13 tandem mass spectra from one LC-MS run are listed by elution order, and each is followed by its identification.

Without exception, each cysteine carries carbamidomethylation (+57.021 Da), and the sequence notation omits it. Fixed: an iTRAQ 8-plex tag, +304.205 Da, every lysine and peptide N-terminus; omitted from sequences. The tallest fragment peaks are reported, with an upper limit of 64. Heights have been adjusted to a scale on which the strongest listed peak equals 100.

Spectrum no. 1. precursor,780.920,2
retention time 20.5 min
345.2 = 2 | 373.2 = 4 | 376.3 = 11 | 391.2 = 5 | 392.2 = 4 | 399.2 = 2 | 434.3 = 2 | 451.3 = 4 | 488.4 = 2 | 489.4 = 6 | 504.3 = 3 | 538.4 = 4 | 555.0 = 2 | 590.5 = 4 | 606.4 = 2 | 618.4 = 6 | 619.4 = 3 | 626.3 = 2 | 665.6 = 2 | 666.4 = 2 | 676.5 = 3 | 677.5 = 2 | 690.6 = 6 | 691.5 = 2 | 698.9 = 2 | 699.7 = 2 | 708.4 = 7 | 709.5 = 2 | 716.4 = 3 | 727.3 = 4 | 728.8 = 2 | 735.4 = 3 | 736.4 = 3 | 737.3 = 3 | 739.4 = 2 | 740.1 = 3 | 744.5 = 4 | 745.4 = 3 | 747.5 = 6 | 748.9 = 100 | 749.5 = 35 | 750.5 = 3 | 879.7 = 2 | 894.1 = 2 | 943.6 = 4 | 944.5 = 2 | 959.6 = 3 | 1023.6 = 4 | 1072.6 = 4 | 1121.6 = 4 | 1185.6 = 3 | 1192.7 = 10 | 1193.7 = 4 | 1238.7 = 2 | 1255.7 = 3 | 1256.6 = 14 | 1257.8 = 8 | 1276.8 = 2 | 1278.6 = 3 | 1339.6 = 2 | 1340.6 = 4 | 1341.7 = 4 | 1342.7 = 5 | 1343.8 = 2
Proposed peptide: ALEEM(ox)ESK, 90%
Peak labels: 451.3 y1; 538.4 y2; 943.6 y5; 1072.6 y6; 1185.6 y7; 376.3 b1; 489.4 b2; 618.4 b3; 747.5 b4; 1023.6 b6; 434.3 y1-NH3; 590.5 a3; 619.4 b3 13C; 944.5 y5 13C

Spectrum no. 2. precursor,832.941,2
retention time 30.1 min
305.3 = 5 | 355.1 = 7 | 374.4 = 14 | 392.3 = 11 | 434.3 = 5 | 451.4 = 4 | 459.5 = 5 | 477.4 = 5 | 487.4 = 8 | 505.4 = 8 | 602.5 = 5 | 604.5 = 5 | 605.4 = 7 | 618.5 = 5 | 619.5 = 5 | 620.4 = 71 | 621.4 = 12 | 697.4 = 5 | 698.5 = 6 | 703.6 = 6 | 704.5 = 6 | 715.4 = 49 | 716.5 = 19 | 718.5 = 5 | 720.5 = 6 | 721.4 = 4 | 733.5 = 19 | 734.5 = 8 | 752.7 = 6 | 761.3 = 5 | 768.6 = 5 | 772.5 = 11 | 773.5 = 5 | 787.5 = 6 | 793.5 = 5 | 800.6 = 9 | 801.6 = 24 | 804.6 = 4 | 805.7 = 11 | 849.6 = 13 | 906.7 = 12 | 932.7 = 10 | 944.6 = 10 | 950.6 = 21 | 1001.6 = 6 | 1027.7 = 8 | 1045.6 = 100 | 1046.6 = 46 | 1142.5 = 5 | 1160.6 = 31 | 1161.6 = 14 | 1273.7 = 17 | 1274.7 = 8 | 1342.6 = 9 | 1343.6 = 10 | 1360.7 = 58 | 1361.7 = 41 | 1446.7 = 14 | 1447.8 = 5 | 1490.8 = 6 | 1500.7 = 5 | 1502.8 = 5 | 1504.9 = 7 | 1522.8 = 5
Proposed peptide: SIDTQTPSVQER, 99%
Peak labels: 618.5 y5; 715.4 y6; 944.6 y8; 1045.6 y9; 1160.6 y10; 1273.7 y11; 392.3 b1; 505.4 b2; 620.4 b3; 721.4 b4; 849.6 b5; 950.6 b6; 1490.8 b11; 697.4 y6-H2O; 1027.7 y9-H2O; 487.4 b2-H2O; 602.5 b3-H2O; 703.6 b4-H2O; 932.7 b6-H2O; 477.4 a2; 621.4 b3 13C; 716.5 y6 13C; 1046.6 y9 13C; 1161.6 y10 13C; 1274.7 y11 13C

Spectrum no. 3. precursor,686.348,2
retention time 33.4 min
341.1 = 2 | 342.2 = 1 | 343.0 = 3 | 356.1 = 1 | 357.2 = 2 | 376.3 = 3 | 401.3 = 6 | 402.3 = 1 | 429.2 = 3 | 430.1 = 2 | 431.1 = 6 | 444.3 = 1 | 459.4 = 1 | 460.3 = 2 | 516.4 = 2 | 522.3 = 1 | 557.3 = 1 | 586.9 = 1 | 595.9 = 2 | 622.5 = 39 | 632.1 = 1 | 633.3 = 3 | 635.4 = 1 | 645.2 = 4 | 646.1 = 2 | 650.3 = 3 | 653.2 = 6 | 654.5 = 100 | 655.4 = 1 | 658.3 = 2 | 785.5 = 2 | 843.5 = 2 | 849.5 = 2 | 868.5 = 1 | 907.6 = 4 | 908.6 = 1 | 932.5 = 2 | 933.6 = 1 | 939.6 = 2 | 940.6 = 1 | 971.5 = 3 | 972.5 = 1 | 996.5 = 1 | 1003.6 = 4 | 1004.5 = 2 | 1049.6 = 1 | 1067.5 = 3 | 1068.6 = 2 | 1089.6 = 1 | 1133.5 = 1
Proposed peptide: AM(ox)GM(ox)EDILR, 90%
Peak labels: 401.3 y3; 645.2 y5; 376.3 b1; 971.5 b6; 1067.5 b7-NH3; 402.3 y3 13C; 646.1 y5 13C; 972.5 b6 13C; 1068.6 b7-NH3 13C

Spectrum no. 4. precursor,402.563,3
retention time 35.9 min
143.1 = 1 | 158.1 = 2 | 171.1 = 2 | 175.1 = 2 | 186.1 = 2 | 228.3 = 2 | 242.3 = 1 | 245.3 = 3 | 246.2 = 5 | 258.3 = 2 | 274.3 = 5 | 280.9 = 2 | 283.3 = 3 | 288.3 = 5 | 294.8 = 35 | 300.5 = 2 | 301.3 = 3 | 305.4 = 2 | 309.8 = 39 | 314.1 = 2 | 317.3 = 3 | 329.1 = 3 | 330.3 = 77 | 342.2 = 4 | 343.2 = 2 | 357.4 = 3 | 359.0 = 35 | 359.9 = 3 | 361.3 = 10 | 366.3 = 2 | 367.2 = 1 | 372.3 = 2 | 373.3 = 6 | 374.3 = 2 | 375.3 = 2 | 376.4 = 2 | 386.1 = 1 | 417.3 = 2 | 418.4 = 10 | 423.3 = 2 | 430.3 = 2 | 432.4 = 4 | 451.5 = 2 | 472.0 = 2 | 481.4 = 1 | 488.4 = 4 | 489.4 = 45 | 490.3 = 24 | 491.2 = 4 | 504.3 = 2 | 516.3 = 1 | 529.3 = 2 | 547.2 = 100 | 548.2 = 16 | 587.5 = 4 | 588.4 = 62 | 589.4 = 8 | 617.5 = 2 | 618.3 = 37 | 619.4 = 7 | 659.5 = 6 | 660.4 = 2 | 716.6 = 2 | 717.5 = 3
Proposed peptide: LAVAGEDAR, 99%
Peak labels: 175.1 y1; 246.2 y2; 361.3 y3; 547.2 y5; 274.3 y5++; 618.3 y6; 309.8 y6++; 717.5 y7; 418.4 b1; 489.4 b2; 588.4 b3; 294.8 b3++; 659.5 b4; 330.3 b4++; 359.0 b5++; 423.3 b6++; 548.2 y5 13C; 589.4 b3 13C; 619.4 y6 13C; 660.4 b4 13C

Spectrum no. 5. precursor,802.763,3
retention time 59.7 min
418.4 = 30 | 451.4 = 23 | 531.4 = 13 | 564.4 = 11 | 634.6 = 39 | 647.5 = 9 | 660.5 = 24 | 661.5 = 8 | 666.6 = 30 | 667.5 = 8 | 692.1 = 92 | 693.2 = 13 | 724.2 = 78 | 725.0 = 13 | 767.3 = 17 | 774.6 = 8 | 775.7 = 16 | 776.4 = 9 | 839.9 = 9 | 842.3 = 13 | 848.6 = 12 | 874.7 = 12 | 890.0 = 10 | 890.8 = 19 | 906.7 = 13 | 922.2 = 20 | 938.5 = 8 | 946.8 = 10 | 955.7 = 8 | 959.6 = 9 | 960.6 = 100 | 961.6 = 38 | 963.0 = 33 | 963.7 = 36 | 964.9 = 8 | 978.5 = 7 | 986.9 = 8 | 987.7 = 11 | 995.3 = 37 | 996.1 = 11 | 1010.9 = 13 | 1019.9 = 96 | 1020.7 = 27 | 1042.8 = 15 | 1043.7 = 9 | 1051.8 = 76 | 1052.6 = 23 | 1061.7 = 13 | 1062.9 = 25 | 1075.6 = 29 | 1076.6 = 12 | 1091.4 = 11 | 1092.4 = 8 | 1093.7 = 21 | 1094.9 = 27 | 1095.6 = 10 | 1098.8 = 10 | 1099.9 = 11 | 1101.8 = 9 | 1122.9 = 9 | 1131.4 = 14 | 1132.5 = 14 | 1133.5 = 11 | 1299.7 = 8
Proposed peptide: LLENADDREATYM(ox)LK, 99%
Peak labels: 451.4 y1; 564.4 y2; 666.6 y8++; 724.2 y9++; 938.5 y13++; 995.3 y14++; 418.4 b1; 531.4 b2; 660.5 b3; 774.6 b4; 960.6 b6; 1075.6 b7; 767.3 b11++; 848.6 b12++; 922.2 b13++; 978.5 b14++; 661.5 b3 13C; 961.6 b6 13C; 1076.6 b7 13C

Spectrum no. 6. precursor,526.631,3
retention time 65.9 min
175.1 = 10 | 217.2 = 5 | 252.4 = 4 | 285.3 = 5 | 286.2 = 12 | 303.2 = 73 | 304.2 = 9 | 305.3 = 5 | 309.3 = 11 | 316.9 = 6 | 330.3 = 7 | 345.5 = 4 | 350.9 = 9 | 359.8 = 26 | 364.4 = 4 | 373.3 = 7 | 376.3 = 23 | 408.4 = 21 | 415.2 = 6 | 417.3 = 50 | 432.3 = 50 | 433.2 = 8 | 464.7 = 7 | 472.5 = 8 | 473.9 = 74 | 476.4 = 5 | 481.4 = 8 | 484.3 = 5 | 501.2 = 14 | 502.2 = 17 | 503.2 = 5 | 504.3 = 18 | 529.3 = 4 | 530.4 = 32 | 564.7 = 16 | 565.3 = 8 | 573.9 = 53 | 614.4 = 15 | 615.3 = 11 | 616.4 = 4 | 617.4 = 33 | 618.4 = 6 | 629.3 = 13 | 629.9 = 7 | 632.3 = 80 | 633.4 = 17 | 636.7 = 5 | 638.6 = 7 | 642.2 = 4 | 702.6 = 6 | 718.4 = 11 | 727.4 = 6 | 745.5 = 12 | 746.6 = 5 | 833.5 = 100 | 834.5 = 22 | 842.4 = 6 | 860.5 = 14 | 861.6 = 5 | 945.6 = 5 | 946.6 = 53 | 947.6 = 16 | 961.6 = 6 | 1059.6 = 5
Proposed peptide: AQLTDLLSEQR, 99%
Peak labels: 175.1 y1; 303.2 y2; 432.3 y3; 632.3 y5; 316.9 y5++; 745.5 y6; 373.3 y6++; 860.5 y7; 961.6 y8; 481.4 y8++; 376.3 b1; 504.3 b2; 617.4 b3; 309.3 b3++; 718.4 b4; 359.8 b4++; 833.5 b5; 417.3 b5++; 946.6 b6; 473.9 b6++; 1059.6 b7; 530.4 b7++; 573.9 b8++; 638.6 b9++; 702.6 b10++; 285.3 y2-H2O; 286.2 y2-NH3; 415.2 y3-NH3; 501.2 y4-H2O; 502.2 y4-NH3; 614.4 y5-H2O; 727.4 y6-H2O; 364.4 y6-H2O++; 842.4 y7-H2O; 408.4 b5-H2O++; 629.3 b9-H2O++; 476.4 a2; 433.2 y3 13C; 503.2 y4-NH3 13C; 618.4 b3 13C; 633.4 y5 13C; 746.6 y6 13C; 834.5 b5 13C; 861.6 y7 13C; 947.6 b6 13C

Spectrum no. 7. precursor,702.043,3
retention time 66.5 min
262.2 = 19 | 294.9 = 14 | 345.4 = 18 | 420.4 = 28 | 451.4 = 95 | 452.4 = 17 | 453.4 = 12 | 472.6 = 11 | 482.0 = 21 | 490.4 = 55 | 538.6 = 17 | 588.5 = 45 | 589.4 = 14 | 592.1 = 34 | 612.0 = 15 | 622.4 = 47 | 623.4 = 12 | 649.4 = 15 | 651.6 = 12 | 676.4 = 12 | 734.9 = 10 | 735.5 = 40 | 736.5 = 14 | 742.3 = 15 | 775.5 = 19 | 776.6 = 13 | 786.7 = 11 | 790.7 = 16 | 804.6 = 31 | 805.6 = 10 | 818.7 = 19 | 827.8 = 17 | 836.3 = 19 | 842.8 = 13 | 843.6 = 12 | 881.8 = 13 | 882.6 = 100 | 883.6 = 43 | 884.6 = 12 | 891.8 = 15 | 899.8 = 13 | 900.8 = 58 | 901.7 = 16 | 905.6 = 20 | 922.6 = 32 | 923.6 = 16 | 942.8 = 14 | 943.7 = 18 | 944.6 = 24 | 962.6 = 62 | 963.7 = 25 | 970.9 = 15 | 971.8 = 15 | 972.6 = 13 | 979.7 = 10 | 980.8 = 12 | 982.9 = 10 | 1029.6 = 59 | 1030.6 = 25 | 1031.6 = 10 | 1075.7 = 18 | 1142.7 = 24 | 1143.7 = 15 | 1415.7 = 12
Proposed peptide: DSDLFFLGTDTHK, 99%
Peak labels: 451.4 y1; 588.5 y2; 294.9 y2++; 345.4 y3++; 804.6 y4; 905.6 y5; 962.6 y6; 482.0 y6++; 1075.7 y7; 538.6 y7++; 612.0 y8++; 742.3 y10++; 420.4 b1; 622.4 b3; 735.5 b4; 882.6 b5; 1029.6 b6; 1142.7 b7; 1415.7 b10; 827.8 b12++; 944.6 y6-H2O; 818.7 b12-H2O++; 452.4 y1 13C; 589.4 y2 13C; 623.4 b3 13C; 736.5 b4 13C; 805.6 y4 13C; 883.6 b5 13C; 963.7 y6 13C; 1030.6 b6 13C; 1143.7 b7 13C

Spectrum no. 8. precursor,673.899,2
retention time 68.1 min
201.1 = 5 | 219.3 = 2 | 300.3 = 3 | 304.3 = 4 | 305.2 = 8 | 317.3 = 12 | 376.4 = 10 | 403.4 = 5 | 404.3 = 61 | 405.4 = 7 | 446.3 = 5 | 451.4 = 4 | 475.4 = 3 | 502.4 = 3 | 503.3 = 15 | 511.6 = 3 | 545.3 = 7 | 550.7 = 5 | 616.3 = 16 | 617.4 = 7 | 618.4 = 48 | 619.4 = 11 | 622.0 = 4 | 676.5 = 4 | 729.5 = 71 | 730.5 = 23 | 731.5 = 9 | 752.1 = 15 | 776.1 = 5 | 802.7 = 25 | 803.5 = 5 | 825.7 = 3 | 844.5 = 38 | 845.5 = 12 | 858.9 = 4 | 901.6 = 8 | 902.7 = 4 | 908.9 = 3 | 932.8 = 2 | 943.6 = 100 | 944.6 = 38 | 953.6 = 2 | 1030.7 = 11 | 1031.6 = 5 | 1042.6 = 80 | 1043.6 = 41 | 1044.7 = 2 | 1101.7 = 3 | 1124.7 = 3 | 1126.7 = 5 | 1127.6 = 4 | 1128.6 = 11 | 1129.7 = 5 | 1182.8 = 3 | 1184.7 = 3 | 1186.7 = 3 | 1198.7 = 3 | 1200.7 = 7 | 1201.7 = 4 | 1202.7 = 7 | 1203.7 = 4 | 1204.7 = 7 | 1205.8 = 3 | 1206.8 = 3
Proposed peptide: VVDLAVEAAR, 99%
Peak labels: 317.3 y3; 446.3 y4; 616.3 y6; 729.5 y7; 844.5 y8; 943.6 y9; 404.3 b1; 503.3 b2; 618.4 b3; 731.5 b4; 802.7 b5; 901.6 b6; 1030.7 b7; 1101.7 b8; 376.4 a1; 475.4 a2; 405.4 b1 13C; 617.4 y6 13C; 619.4 b3 13C; 730.5 y7 13C; 803.5 b5 13C; 845.5 y8 13C; 902.7 b6 13C; 944.6 y9 13C; 1031.6 b7 13C

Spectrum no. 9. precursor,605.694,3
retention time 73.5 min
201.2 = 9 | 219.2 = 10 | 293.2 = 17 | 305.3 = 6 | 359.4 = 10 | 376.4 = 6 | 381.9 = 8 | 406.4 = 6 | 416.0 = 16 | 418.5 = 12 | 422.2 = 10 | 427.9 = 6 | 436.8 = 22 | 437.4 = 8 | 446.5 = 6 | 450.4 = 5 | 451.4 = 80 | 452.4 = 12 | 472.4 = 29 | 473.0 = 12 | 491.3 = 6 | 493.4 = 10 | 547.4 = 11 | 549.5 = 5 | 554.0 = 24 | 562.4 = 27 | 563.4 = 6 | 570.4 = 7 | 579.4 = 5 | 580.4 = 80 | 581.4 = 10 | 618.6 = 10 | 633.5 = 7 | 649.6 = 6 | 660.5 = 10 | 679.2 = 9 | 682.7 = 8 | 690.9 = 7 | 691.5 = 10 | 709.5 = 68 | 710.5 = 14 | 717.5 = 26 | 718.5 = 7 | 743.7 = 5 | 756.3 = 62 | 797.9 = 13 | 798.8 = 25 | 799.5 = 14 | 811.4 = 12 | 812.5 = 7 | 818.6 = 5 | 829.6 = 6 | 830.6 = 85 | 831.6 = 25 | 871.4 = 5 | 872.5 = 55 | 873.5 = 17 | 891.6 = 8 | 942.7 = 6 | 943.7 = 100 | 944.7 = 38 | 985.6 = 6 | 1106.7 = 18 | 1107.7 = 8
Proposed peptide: IELGLLYEEK, 99%
Peak labels: 451.4 y1; 580.4 y2; 709.5 y3; 872.5 y4; 436.8 y4++; 985.6 y5; 493.4 y5++; 418.5 b1; 547.4 b2; 660.5 b3; 717.5 b4; 359.4 b4++; 830.6 b5; 416.0 b5++; 943.7 b6; 472.4 b6++; 1106.7 b7; 554.0 b7++; 618.6 b8++; 562.4 y2-H2O; 452.4 y1 13C; 581.4 y2 13C; 710.5 y3 13C; 718.5 b4 13C; 831.6 b5 13C; 873.5 y4 13C; 944.7 b6 13C; 1107.7 b7 13C

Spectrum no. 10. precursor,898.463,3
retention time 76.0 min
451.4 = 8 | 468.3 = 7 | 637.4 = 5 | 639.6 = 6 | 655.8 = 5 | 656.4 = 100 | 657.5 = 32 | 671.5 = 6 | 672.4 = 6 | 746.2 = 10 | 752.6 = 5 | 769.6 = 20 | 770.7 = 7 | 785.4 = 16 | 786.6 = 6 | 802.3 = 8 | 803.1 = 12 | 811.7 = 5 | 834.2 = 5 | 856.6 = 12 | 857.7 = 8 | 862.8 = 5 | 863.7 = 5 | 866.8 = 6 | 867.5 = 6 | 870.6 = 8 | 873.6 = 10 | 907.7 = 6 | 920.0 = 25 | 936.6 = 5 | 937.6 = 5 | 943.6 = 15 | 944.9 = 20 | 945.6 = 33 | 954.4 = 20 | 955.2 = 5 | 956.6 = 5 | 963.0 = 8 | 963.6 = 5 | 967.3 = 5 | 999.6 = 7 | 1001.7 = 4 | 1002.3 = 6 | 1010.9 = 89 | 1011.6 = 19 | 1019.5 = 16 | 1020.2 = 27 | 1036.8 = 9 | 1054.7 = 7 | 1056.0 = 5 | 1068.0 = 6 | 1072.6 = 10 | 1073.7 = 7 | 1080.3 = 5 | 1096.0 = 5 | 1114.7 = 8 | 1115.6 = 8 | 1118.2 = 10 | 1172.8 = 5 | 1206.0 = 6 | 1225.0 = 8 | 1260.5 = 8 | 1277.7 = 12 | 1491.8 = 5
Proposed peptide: YGFLGGSQYSGSLESSIPVDVAR, 90%
Peak labels: 656.4 y6; 769.6 y7; 856.6 y8; 943.6 y9; 1072.6 y10; 468.3 b1; 785.4 b4; 1114.7 b8; 1277.7 b9; 811.7 b13++; 963.0 b16++; 1019.5 b17++; 1225.0 b21++; 752.6 y7-NH3; 1491.8 b12-NH3; 657.5 y6 13C; 770.7 y7 13C; 786.6 b4 13C; 857.7 y8 13C; 1073.7 y10 13C

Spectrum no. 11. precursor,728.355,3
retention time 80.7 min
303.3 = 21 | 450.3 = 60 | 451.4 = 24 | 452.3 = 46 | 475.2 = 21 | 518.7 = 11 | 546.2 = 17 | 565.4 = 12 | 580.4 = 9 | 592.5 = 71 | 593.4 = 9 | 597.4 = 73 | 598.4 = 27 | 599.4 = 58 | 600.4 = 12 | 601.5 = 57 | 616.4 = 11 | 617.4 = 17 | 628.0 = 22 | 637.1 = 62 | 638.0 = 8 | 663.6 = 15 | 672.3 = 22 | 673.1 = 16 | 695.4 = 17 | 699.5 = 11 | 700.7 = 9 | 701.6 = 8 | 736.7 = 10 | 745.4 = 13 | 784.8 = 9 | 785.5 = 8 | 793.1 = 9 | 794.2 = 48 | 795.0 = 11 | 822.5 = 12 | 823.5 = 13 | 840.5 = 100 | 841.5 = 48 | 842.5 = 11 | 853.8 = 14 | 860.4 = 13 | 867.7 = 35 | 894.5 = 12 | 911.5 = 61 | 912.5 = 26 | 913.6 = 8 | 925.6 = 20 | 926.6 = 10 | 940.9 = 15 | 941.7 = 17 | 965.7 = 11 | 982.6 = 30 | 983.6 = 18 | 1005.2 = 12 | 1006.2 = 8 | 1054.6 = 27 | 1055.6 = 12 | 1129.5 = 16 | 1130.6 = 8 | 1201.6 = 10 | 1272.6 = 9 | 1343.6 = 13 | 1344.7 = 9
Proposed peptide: FFQPTEM(ox)AAQDFFQR, 99%
Peak labels: 303.3 y2; 450.3 y3; 597.4 y4; 840.5 y6; 911.5 y7; 982.6 y8; 1129.5 y9; 565.4 y9++; 793.1 y13++; 452.3 b1; 599.4 b2; 925.6 b5; 1054.6 b6; 1201.6 b7; 601.5 b7++; 1272.6 b8; 637.1 b8++; 1343.6 b9; 672.3 b9++; 736.7 b10++; 794.2 b11++; 867.7 b12++; 940.9 b13++; 1005.2 b14++; 580.4 y4-NH3; 822.5 y6-H2O; 823.5 y6-NH3; 894.5 y7-NH3; 592.5 b7-H2O++; 628.0 b8-H2O++; 663.6 b9-H2O++; 699.5 a3; 451.4 y3 13C; 598.4 y4 13C; 600.4 b2 13C; 841.5 y6 13C; 912.5 y7 13C; 926.6 b5 13C; 983.6 y8 13C; 1055.6 b6 13C; 1130.6 y9 13C; 1344.7 b9 13C

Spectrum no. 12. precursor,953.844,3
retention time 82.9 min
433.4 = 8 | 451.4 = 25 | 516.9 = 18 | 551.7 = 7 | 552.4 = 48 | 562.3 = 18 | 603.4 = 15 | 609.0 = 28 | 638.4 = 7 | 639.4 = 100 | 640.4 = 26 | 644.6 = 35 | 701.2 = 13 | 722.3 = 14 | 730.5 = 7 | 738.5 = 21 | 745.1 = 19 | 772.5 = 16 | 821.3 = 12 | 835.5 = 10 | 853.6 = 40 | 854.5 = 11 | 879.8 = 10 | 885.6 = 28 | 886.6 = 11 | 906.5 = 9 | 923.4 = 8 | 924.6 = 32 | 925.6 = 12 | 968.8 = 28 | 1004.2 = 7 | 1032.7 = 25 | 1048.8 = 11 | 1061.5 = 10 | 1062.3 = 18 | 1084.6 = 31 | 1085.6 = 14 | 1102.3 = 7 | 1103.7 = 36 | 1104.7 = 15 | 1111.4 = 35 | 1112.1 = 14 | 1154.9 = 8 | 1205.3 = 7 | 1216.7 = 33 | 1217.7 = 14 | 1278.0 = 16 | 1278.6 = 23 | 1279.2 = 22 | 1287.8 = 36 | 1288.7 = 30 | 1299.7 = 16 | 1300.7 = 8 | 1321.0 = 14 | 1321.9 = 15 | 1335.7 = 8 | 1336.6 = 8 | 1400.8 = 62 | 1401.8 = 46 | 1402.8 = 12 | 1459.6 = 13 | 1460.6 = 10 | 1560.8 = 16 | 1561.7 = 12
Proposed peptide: QEPLLFALAICSQCADVSTK, 99%
Peak labels: 451.4 y1; 552.4 y2; 639.4 y3; 738.5 y4; 853.6 y5; 924.6 y6; 1084.6 y7; 1299.7 y9; 1459.6 y10; 730.5 y10++; 562.3 b2; 772.5 b4; 885.6 b5; 1032.7 b6; 1103.7 b7; 1216.7 b8; 1287.8 b9; 644.6 b9++; 1400.8 b10; 701.2 b10++; 1560.8 b11; 968.8 b14++; 1004.2 b15++; 1061.5 b16++; 1111.4 b17++; 1154.9 b18++; 835.5 y5-H2O; 1102.3 b17-H2O++; 640.4 y3 13C; 854.5 y5 13C; 886.6 b5 13C; 925.6 y6 13C; 1085.6 y7 13C; 1104.7 b7 13C; 1217.7 b8 13C; 1288.7 b9 13C; 1300.7 y9 13C; 1401.8 b10 13C; 1460.6 y10 13C; 1561.7 b11 13C

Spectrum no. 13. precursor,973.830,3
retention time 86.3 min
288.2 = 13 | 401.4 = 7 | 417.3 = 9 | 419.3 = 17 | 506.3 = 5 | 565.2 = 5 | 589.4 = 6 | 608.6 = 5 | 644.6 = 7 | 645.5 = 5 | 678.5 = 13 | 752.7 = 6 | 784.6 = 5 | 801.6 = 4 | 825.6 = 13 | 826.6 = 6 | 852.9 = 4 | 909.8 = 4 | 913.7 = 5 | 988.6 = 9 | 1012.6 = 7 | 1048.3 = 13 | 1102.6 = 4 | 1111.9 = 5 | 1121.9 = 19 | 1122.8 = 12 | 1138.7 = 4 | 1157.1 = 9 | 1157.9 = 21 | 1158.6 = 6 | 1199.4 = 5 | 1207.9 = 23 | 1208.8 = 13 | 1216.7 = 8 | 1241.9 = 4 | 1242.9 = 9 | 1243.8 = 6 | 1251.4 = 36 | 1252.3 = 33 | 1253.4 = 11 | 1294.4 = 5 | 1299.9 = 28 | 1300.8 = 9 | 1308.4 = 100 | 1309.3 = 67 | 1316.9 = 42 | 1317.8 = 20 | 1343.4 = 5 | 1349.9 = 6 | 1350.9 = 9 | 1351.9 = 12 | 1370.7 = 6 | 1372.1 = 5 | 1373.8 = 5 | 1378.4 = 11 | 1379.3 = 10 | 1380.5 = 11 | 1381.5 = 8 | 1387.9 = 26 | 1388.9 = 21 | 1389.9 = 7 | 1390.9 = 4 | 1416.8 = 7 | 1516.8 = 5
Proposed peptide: NSTAFYNNAEVFEVVERVEELR, 99%
Peak labels: 288.2 y2; 417.3 y3; 801.6 y6; 401.4 y6++; 565.2 y9++; 752.7 y12++; 852.9 y14++; 909.8 y15++; 1048.3 y17++; 1121.9 y18++; 1157.1 y19++; 1207.9 y20++; 1251.4 y21++; 419.3 b1; 506.3 b2; 678.5 b4; 825.6 b5; 988.6 b6; 1102.6 b7; 1216.7 b8; 1416.8 b10; 1316.9 b20++; 784.6 y6-NH3; 913.7 y7-NH3; 1012.6 y8-NH3; 1387.9 y11-NH3; 589.4 b3-H2O; 826.6 b5 13C; 1388.9 y11-NH3 13C

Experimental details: The sample was sourced from Rattus rattus. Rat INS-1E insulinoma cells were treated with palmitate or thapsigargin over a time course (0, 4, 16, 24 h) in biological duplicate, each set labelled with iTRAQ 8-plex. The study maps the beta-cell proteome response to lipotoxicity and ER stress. Sample conditions: material: INS-1E insulinoma cells; strain: INS-1E. The proteins were cleaved with trypsin. Instrument and fragmentation method: LTQ Orbitrap Velos, CID. Expect fragment mass errors of up to 0.5 m/z.